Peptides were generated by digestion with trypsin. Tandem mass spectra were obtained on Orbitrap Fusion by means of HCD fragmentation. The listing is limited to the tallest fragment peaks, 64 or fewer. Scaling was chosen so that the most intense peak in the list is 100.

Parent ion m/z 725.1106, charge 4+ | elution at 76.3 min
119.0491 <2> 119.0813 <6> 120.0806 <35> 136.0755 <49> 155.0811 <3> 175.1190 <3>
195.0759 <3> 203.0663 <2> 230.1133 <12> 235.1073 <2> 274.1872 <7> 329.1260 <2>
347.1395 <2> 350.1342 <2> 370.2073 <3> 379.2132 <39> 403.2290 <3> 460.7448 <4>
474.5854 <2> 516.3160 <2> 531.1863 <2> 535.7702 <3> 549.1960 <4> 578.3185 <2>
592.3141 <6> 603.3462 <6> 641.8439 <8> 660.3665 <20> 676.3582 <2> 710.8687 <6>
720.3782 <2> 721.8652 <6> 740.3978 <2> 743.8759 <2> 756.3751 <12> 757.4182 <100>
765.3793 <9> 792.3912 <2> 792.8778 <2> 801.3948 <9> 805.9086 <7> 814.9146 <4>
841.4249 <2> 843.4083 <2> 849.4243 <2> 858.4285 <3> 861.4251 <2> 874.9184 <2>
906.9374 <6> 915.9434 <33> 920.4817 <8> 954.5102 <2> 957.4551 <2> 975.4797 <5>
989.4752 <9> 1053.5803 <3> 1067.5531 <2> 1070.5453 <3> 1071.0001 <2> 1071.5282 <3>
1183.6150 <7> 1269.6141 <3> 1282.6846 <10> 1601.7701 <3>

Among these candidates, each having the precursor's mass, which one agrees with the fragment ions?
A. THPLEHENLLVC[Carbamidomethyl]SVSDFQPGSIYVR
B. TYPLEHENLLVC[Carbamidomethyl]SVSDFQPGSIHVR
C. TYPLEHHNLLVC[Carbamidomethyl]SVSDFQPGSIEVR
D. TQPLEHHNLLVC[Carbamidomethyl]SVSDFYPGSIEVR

Answer D: TQPLEHHNLLVC[Carbamidomethyl]SVSDFYPGSIEVR.

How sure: 0.99
Ions assigned: 120.0806 -> F immonium, 136.0755 -> Y immonium, 155.0811 -> internal PG, 175.1190 -> y1, 203.0663 -> internal SD, 230.1133 -> b2, 274.1872 -> y2, 329.1260 -> internal VC[Carbamidomethyl]S-18, 347.1395 -> internal VC[Carbamidomethyl]S, 350.1342 -> internal SDF, 370.2073 -> y7-18(2+), 379.2132 -> y7(2+), 403.2290 -> y3, 460.7448 -> y8(2+), 516.3160 -> y4, 535.7702 -> b9(2+), 592.3141 -> b10(2+), 603.3462 -> y5, 641.8439 -> b11(2+), 660.3665 -> y6, 721.8652 -> b12(2+), 740.3978 -> y7-17, 756.3751 -> b13-18(2+), 757.4182 -> y7, 765.3793 -> b13(2+), 805.9086 -> b14-18(2+), 814.9146 -> b14(2+), 843.4083 -> b7, 849.4243 -> b15-18(2+), 858.4285 -> b15(2+), 906.9374 -> b16-18(2+), 915.9434 -> b16(2+), 920.4817 -> y8, 957.4551 -> b8, 989.4752 -> b17(2+), 1067.5531 -> y9, 1070.5453 -> b9, 1071.0001 -> b18(2+), 1183.6150 -> b10, 1269.6141 -> y11, 1282.6846 -> b11